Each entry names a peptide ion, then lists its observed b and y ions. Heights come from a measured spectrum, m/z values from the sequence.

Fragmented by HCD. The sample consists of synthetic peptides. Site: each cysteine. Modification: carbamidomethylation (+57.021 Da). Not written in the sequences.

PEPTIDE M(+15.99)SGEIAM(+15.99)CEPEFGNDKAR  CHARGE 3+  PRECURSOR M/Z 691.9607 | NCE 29
  1540.652, 1 y13
  1469.615, 2 y12
  1322.579, 9 y11
  1267.464, 1 b11
  1162.549, 7 y10
  1041.369, 2 b9
  1033.506, 100 y9
  963.920, 8 y17 2+
  936.453, 9 y8
  920.404, 19 y16 2+
  891.893, 6 y15 2+
  827.372, 18 y14 2+
  807.411, 25 y7
  770.830, 45 y13 2+
  752.295, 7 b7
  735.311, 20 y12 2+
  661.793, 15 y11 2+
  660.342, 24 y6
  605.260, 11 b6
  603.321, 4 y5
  581.778, 2 y10 2+
  534.223, 9 b5
  517.257, 47 y9 2+
  489.278, 2 y4
  468.730, 1 y8 2+
  421.139, 22 b4
  404.209, 9 y7 2+
  374.251, 12 y3
  330.675, 3 y6 2+
  292.096, 6 b3
  246.156, 4 y2
  235.075, 26 b2
  175.119, 5 y1

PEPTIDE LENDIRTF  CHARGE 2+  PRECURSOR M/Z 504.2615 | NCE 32
  894.432, 47 y7
  765.389, 100 y6
  651.346, 16 y5
  536.319, 64 y4
  472.204, 3 b4
  423.235, 15 y3
  357.177, 2 b3
  267.134, 4 y2
  243.134, 29 b2
  166.086, 14 y1

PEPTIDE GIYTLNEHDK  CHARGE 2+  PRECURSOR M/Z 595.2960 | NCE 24
  1043.479, 3 b9
  1019.479, 37 y8
  928.452, 3 b8
  856.416, 40 y7
  755.368, 22 y6
  642.284, 23 y5
  566.785, 3 y9 2+
  548.308, 2 b5
  528.241, 4 y4
  510.243, 100 y8 2+
  435.224, 8 b4
  428.712, 5 y7 2+
  399.199, 4 y3
  378.188, 1 y6 2+
  334.176, 10 b3
  262.140, 6 y2
  171.113, 14 b2
  147.113, 4 y1

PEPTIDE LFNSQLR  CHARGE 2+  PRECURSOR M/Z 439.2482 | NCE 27
  764.405, 30 y6
  617.337, 100 y5
  503.294, 20 y4
  416.262, 3 y3
  382.706, 3 y6 2+
  375.203, 2 b3
  288.203, 2 y2
  261.160, 14 b2
  175.119, 5 y1

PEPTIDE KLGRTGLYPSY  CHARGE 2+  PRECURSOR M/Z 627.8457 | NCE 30
  1126.589, 15 y10
  1073.610, 3 b10
  1013.505, 17 y9
  889.525, 100 b8
  726.462, 16 b7
  613.378, 1 b6
  537.309, 23 b10 2+
  529.229, 9 y4
  493.793, 25 b9 2+
  455.309, 2 b4
  445.266, 15 b8 2+
  366.166, 94 y3
  363.735, 2 b7 2+
  269.113, 15 y2
  242.186, 3 b2
  182.081, 9 y1

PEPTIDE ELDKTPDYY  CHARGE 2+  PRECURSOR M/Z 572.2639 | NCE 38
  901.394, 5 y7
  799.383, 7 b7
  786.367, 3 y6
  658.272, 6 y5
  587.304, 23 b5
  557.224, 29 y4
  486.256, 9 b4
  460.171, 2 y3
  358.161, 2 b3
  345.145, 28 y2
  243.134, 5 b2
  182.081, 100 y1